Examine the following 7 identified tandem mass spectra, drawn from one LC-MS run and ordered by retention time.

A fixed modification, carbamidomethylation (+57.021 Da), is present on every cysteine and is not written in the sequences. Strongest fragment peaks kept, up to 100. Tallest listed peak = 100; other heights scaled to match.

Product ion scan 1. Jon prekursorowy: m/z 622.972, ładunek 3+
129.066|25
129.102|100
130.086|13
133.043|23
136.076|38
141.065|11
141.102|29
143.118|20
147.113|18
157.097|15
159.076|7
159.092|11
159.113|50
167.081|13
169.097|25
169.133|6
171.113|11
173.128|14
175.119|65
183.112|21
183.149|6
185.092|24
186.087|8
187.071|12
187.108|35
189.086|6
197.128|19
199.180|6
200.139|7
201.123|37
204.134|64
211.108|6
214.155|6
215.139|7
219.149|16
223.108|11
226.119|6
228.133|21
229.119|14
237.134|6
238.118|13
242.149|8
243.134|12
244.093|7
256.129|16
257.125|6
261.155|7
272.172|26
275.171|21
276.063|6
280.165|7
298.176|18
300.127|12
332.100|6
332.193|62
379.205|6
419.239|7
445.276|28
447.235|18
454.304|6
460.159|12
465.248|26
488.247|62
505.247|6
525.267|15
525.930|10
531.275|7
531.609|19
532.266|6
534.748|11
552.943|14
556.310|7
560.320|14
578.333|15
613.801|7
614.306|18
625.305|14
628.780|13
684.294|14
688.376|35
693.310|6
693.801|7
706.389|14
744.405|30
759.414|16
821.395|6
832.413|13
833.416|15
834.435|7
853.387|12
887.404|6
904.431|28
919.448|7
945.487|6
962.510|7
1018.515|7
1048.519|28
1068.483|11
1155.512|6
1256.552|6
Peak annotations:
a(2) 141.102
b(2) 169.097
y(1) 175.119
a(3) 228.133
b(3)-H2O 238.118
b(3) 256.129
y(4) 488.247
y(10)²⁺ 534.748
y(5) 625.305
y(12)²⁺ 628.780
y(13)-H2O²⁺ 684.294
y(13)²⁺ 693.310
y(7) 853.387
y(10) 1068.483
y(11) 1155.512
y(12) 1256.552
ID: APSLLETSGSANNHPTDR
Assignment confidence: secure
Modifications: none; Theoretical neutral mass: 1865.8868 Da; Bonds covered: 10 of 17

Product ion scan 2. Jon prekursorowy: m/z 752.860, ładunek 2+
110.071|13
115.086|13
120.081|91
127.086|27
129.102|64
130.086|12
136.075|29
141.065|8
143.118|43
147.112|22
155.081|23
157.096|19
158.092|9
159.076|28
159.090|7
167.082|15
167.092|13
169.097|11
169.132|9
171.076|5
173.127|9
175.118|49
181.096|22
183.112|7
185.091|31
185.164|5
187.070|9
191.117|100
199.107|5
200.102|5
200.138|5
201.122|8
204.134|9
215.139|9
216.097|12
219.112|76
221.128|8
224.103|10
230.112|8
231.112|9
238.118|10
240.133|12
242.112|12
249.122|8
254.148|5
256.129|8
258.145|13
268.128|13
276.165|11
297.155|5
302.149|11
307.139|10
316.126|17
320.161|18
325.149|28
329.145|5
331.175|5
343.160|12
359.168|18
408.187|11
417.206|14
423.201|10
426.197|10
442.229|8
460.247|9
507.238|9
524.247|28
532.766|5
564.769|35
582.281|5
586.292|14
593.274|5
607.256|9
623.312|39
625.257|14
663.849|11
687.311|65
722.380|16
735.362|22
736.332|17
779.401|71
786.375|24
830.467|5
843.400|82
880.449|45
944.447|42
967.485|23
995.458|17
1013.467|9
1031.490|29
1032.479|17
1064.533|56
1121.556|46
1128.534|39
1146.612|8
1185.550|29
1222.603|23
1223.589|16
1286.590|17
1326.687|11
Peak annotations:
Imm-F 120.081
int(GP-CO) 127.086
int(GV-CO) 129.102
Imm-Y 136.075
int(TG-H2O) 141.065
int(GP) 155.081
int(GV) 157.096
y(1)-NH3 158.092
int(TG) 159.076
int(PS-H2O) 167.082
y(1) 175.118
int(PS) 185.091
a(2) 191.117
b(2) 219.112
int(FT-CO) 221.128
int(GPS-H2O) 224.103
int(FT-H2O) 231.112
int(TGP-H2O) 238.118
int(TGV-H2O) 240.133
int(GPS) 242.112
int(FT) 249.122
int(TGP) 256.129
int(TGV) 258.145
y(2) 276.165
b(3)-H2O 302.149
b(3) 320.161
int(TGPS) 343.160
b(4)-H2O 359.168
y(3) 423.201
int(PSTGV) 442.229
y(4)-CH4SO 460.247
y(9)-H2O²⁺ 507.238
y(4) 524.247
y(10)²⁺ 564.769
y(11)²⁺ 593.274
y(5)-CH4SO 623.312
y(5) 687.311
y(6)-CH4SO 722.380
y(7)-CH4SO 779.401
y(6) 786.375
y(7) 843.400
y(8)-CH4SO 880.449
y(8) 944.447
y(9)-CH4SO 967.485
y(9)-H2O 1013.467
y(9) 1031.490
y(10)-CH4SO 1064.533
y(11)-CH4SO 1121.556
y(10) 1128.534
y(11) 1185.550
y(12)-CH4SO 1222.603
y(12) 1286.590
ID: AFTGPSTGVYTM(+15.99)TR
Assignment confidence: secure
Modifications: oxidation on M12; Theoretical neutral mass: 1503.7028 Da; Bonds covered: 12 of 13

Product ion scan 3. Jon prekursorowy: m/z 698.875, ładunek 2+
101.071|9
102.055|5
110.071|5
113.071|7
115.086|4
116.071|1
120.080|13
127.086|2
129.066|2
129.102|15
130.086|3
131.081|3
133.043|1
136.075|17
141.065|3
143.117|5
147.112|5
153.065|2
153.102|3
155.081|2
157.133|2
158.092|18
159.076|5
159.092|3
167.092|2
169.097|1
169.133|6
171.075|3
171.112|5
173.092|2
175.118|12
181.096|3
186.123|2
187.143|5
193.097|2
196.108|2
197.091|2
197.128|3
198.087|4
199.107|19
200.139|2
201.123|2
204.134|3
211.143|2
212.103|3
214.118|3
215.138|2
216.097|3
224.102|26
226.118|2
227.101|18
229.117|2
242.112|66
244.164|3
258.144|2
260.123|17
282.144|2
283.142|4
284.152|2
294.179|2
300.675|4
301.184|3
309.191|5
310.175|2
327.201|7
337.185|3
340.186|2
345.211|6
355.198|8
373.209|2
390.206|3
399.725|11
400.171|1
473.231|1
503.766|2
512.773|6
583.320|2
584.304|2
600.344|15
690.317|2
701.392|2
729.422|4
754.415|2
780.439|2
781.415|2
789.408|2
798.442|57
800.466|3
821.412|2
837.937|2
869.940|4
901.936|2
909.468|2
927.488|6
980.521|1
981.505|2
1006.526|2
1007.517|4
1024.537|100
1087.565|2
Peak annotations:
Imm-Q 101.071
Imm-E 102.055
a(2) 131.081
b(2)-H2O 141.065
y(1)-NH3 158.092
b(2) 159.076
int(PT-CO) 171.112
y(1) 175.118
int(PT-H2O) 181.096
int(TL-CO) 187.143
int(TL-H2O) 197.128
int(SQ-H2O) 198.087
int(PT) 199.107
int(LS) 201.123
int(LP) 211.143
int(TL) 215.138
int(SQ) 216.097
int(PE) 227.101
b(3)-H2O 242.112
b(3) 260.123
int(LPE) 340.186
a(4) 345.211
b(4)-H2O 355.198
b(4) 373.209
y(3) 390.206
y(7)²⁺ 399.725
y(9)-H2O²⁺ 503.766
y(9)²⁺ 512.773
y(5)-NH3 583.320
y(5) 600.344
y(6) 701.392
y(7)-H2O 780.439
y(7)-NH3 781.415
y(7) 798.442
y(8)-H2O 909.468
y(8) 927.488
y(9)-H2O 1006.526
y(9)-NH3 1007.517
y(9) 1024.537
ID: ASTLPEPTPLSQR
Assignment confidence: secure
Modifications: none; Theoretical neutral mass: 1395.7358 Da; Bonds covered: 9 of 12

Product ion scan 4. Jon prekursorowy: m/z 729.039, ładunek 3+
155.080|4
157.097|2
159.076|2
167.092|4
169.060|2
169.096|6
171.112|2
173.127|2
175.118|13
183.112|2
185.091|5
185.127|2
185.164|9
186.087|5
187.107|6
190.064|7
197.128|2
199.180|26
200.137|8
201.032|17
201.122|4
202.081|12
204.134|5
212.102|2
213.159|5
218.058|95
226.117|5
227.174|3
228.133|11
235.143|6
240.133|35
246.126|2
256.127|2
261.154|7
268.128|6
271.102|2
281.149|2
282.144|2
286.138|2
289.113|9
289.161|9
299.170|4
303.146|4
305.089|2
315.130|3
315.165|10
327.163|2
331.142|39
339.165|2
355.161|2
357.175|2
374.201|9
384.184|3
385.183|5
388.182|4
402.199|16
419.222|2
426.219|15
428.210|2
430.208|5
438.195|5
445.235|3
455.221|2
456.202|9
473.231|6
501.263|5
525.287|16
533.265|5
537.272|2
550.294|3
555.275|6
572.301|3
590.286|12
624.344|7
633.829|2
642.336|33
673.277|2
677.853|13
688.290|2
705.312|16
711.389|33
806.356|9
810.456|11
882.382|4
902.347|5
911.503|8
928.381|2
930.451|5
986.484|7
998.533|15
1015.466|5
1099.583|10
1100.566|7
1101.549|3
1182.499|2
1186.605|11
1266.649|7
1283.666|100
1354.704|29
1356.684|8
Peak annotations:
int(PS-CO) 157.097
int(AP) 169.096
int(TV-CO) 173.127
y(1) 175.118
int(TV-H2O) 183.112
int(PS) 185.091
int(IA) 185.127
int(IV-CO) 185.164
int(VS) 187.107
a(2) 190.064
int(NI-CO) 200.137
int(TV) 201.122
int(SN) 202.081
int(IV) 213.159
b(2) 218.058
int(NI) 228.133
int(APS) 256.127
int(PST-H2O) 268.128
int(SSN-H2O) 271.102
int(PST) 286.138
int(SSN) 289.113
y(2) 289.161
int(NIA) 299.170
a(3) 303.146
int(SNI) 315.165
b(3) 331.142
int(APST) 357.175
int(VSSN) 388.182
int(SSNI) 402.199
y(3) 426.219
b(4) 430.208
y(4) 525.287
y(10)²⁺ 550.294
y(12)-NH3²⁺ 633.829
y(12)²⁺ 642.336
y(13)²⁺ 677.853
y(6) 711.389
y(7) 810.456
y(8) 911.503
y(9) 998.533
y(10) 1099.583
y(11) 1186.605
y(12)-NH3 1266.649
y(12) 1283.666
y(13) 1354.704
ID: GCIVSSNIAPSTSTVSVVHNR
Assignment confidence: secure
Modifications: only the fixed ones; Theoretical neutral mass: 2184.0957 Da; Bonds covered: 15 of 20

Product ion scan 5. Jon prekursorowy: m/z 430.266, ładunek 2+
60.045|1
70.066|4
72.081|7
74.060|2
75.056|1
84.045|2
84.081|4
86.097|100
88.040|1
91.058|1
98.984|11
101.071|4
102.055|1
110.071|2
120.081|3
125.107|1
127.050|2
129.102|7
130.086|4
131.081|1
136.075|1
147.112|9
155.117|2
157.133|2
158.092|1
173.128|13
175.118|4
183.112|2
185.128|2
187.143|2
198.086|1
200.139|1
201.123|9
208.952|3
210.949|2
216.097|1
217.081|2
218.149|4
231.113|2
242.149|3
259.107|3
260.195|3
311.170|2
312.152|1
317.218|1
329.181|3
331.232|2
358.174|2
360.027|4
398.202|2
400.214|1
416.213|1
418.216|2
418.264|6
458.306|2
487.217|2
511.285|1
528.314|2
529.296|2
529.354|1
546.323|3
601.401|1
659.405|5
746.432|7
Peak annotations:
Imm-S 60.045
Imm-Q-NH3 84.045
Imm-K-NH3 84.081
Imm-L/I 86.097
Imm-Q 101.071
y(1)-H2O 129.102
y(1)-NH3 130.086
y(1) 147.112
int(LA-CO) 157.133
a(2) 173.128
b(2)-H2O 183.112
int(LA) 185.128
int(QS-H2O) 198.086
y(2)-H2O 200.139
b(2) 201.123
int(QS) 216.097
y(2) 218.149
int(LQ) 242.149
int(SLQ-H2O) 311.170
int(SLQ) 329.181
y(3) 331.232
int(QSLA) 400.214
int(SLQS) 416.213
y(4) 418.264
b(5)-H2O 511.285
y(5)-H2O 528.314
b(5) 529.296
y(5) 546.323
y(6) 659.405
y(7) 746.432
ID: LSLQSLAK
Assignment confidence: secure
Modifications: none; Theoretical neutral mass: 858.5175 Da; Bonds covered: 7 of 7

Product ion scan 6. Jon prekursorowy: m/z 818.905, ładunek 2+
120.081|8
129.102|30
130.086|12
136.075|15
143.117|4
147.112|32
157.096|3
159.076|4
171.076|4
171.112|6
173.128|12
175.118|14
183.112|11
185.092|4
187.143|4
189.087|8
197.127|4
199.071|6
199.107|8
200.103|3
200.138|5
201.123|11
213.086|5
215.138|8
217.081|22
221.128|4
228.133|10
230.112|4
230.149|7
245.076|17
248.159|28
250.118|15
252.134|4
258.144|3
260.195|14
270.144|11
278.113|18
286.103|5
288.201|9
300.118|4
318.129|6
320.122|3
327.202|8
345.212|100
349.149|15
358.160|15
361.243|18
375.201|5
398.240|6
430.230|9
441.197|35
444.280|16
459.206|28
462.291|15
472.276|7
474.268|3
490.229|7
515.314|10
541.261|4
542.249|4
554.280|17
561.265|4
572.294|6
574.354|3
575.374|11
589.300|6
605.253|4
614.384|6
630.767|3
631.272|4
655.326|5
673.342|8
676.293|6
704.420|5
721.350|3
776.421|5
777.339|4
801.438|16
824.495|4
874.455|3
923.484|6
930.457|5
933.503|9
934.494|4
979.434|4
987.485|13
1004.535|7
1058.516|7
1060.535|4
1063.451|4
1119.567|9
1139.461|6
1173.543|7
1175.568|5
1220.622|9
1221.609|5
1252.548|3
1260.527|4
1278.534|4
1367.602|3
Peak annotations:
Imm-F 120.081
y(1)-H2O 129.102
y(1)-NH3 130.086
Imm-Y 136.075
y(1) 147.112
a(2) 250.118
y(2) 260.195
b(2) 278.113
b(3) 349.149
y(5) 574.354
b(11)-H2O²⁺ 630.767
b(11)-H2O²⁺ M+1 631.272
y(7) 776.421
y(8) 923.484
y(9) 1060.535
b(9) 1063.451
y(10) 1175.568
b(11)-H2O 1260.527
b(11) 1278.534
ID: NYALDHFSDNTVLK
Assignment confidence: secure
Modifications: none; Theoretical neutral mass: 1635.7893 Da; Bonds covered: 10 of 13
Likely also present: LSSETDADGFVAVPTK, 2+, precursor 818.91. Ions: b(2) 201.123, y(2) 248.159, y(3) 345.212, y(4) 444.280, y(5) 515.314, y(6) 614.384, y(9) 933.503, y(10) 1004.535, y(11) 1119.567

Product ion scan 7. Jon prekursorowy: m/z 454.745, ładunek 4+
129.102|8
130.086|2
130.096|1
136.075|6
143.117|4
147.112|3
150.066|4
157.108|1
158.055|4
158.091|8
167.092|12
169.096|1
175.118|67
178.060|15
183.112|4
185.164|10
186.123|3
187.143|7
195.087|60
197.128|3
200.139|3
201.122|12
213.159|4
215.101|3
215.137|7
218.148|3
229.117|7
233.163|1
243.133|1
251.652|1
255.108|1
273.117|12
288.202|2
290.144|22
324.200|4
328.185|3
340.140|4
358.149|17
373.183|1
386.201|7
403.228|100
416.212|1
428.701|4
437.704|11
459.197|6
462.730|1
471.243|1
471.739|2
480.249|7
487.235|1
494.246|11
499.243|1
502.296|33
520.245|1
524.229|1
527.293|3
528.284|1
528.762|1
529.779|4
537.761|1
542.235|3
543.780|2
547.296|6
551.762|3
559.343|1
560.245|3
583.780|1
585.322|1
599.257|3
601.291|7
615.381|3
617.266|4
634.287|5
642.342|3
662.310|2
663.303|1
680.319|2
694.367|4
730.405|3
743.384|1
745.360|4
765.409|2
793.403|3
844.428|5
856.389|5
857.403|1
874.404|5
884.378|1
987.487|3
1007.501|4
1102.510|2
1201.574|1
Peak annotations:
Imm-Y 136.075
y(1)-H2O 157.108
y(1)-NH3 158.091
a(2) 167.092
y(1) 175.118
int(IV-CO) 185.164
int(GK) 186.123
b(2) 195.087
int(DL-CO) 201.122
int(IV) 213.159
int(VD) 215.101
int(EI-CO) 215.137
int(DL) 229.117
int(EI) 243.133
y(4)²⁺ 251.652
y(2)-NH3 273.117
y(2) 290.144
int(IVD) 328.185
b(3)-H2O 340.140
b(3) 358.149
b(7)²⁺ 373.183
y(3)-NH3 386.201
y(3) 403.228
int(TGKE) 416.212
b(8)-H2O²⁺ 428.701
b(8)²⁺ 437.704
b(4) 459.197
b(9)²⁺ 494.246
y(4) 502.296
y(9)-H2O²⁺ 527.293
b(5)-H2O 542.235
b(10)²⁺ 543.780
b(5) 560.245
b(6)-H2O 599.257
b(11)²⁺ 601.291
y(5) 615.381
b(6) 617.266
y(6) 730.405
b(7) 745.360
b(8)-H2O 856.389
b(8) 874.404
b(9) 987.487
b(11) 1201.574
ID: GHYTTGKEIVDLVLDR
Assignment confidence: secure
Modifications: none; Theoretical neutral mass: 1814.9527 Da; Bonds covered: 14 of 15

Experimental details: Origin (species): Phaeodactylum tricornutum. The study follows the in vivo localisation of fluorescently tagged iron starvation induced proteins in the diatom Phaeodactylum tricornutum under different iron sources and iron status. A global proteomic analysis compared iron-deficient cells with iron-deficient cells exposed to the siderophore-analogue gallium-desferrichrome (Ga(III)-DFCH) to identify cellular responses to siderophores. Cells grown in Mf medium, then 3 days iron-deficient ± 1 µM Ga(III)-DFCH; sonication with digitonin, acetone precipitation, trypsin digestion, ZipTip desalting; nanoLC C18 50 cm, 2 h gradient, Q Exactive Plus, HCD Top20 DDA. Conditions of this sample: material: cells. Digest: trypsin. Instrument for these spectra: Q Exactive Plus.